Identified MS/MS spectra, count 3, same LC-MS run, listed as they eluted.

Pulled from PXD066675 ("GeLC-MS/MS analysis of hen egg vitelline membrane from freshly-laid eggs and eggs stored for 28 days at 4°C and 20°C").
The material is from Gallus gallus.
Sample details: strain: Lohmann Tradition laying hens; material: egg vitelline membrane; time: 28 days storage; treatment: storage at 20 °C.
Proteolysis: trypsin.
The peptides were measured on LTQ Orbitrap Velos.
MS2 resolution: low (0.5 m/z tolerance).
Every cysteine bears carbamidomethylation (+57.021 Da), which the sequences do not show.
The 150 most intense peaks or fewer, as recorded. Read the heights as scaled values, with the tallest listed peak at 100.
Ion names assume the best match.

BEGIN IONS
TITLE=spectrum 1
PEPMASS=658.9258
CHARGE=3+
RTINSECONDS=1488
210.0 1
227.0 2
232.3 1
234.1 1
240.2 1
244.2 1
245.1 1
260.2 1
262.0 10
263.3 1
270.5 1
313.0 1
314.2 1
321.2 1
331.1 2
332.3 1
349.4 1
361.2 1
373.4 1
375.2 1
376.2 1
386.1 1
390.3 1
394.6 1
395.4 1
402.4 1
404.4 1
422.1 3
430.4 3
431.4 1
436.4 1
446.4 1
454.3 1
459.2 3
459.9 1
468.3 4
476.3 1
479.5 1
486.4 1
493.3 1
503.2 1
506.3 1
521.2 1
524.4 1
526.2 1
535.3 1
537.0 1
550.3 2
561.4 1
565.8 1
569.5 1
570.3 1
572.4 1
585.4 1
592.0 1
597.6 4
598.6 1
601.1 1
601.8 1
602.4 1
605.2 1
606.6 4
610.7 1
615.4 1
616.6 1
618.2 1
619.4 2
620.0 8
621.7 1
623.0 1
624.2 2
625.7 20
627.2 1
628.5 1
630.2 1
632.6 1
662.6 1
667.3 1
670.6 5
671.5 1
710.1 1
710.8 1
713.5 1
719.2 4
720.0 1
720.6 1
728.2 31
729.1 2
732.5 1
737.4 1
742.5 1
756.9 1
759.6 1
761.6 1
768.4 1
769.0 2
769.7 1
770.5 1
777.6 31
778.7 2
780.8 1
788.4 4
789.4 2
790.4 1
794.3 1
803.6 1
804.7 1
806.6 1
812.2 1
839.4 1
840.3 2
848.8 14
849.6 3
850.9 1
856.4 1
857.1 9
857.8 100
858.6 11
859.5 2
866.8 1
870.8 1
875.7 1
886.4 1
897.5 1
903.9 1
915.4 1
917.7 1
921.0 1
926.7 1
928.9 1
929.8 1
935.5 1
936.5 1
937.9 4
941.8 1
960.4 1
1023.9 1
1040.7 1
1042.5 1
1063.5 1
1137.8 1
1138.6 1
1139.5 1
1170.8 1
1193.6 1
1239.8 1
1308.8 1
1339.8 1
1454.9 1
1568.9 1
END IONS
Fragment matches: 788.4 (y6) | 468.3 (y7++) | 620.0 (y10++) | 670.6 (y11++) | 728.2 (y12++) | 777.6 (y13++) | 625.7 (y15+++) | 422.1 (b3) | 262.0 (b2 or y2) | 857.1 (b14++ or y14++) | 789.4 (y6 M+1)
Leading candidate: TCCVDTTSDFHTCQDK
Certainty: 99%
Alternatives: none in contention
Calculated mass: 1973.7554 Da; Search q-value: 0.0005

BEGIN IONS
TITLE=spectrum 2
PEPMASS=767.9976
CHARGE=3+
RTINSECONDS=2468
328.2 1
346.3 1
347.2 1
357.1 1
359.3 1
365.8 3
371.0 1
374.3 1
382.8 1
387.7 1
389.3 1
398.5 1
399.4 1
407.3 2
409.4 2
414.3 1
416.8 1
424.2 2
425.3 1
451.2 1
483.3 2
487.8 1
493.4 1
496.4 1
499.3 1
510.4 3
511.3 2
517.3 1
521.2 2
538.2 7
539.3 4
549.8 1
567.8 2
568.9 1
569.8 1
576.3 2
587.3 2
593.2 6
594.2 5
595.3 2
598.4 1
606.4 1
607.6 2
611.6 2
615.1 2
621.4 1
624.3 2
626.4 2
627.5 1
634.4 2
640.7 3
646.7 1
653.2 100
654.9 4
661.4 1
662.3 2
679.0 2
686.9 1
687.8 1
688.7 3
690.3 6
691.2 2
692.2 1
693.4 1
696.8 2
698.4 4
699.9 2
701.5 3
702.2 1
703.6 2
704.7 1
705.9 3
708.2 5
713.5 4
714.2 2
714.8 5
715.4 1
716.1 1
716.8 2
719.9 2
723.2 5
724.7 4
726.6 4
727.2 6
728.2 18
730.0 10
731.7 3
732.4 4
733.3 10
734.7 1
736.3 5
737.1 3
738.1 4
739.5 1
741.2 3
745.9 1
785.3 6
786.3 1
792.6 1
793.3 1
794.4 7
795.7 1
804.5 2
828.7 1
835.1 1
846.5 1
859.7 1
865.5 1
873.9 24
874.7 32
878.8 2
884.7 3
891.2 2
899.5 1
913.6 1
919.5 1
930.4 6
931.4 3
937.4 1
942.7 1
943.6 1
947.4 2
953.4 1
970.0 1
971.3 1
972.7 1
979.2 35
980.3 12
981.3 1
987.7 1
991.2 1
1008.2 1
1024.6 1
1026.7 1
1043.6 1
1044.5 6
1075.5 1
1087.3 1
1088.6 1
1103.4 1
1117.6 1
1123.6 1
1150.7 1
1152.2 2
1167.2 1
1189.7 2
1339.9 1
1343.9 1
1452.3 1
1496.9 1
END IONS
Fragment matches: 593.2 (y10++) | 730.0 (y12++) | 873.9 (y14++) | 930.4 (y15++) | 979.2 (y16++) | 653.2 (y16+++) | 732.4 (y6-H2O) | 733.3 (y6-NH3) | 538.2 (b5-H2O)
Leading candidate: ESEPICQCLSGYQGEKCEK
Certainty: 90%
Alternatives: none in contention
Calculated mass: 2300.9712 Da; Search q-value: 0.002

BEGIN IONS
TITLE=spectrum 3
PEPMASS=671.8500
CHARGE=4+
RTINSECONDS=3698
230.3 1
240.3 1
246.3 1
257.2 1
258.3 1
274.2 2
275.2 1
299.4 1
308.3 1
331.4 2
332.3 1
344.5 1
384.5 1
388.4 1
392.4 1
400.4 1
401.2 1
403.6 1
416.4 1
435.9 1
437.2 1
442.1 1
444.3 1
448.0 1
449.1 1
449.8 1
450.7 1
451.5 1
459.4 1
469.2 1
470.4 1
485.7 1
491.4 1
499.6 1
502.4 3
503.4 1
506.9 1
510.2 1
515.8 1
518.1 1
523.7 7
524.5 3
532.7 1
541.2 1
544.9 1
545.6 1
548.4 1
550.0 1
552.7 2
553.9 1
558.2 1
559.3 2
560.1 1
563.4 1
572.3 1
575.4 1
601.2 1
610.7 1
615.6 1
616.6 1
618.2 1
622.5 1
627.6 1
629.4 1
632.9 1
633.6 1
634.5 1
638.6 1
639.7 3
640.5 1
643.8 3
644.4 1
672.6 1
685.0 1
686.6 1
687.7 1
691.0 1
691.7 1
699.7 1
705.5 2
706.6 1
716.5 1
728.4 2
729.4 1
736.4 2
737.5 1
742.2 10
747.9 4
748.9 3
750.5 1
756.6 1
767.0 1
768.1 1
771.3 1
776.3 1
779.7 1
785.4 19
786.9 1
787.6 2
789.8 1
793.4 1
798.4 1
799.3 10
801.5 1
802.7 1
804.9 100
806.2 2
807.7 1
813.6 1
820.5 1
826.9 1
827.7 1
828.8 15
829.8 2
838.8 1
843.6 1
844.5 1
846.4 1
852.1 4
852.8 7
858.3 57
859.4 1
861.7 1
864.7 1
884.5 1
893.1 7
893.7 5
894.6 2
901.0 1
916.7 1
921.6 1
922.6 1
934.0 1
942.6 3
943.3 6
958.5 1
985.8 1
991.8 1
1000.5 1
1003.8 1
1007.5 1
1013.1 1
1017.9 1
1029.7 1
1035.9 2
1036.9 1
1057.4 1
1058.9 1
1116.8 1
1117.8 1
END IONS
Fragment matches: 502.4 (y4) | 787.6 (y7) | 736.4 (y13++) | 785.4 (y14++) | 523.7 (y14+++) | 828.8 (y15++) | 893.1 (y16++) | 942.6 (y17++) | 1035.9 (b19++) | 742.2 (y20-H2O+++ or y20-NH3+++) | 503.4 (y4 M+1)
Leading candidate: ICGLQTKVESPQGLRDDTALNNVR
Certainty: 99%
Alternatives: none in contention
Calculated mass: 2683.3712 Da; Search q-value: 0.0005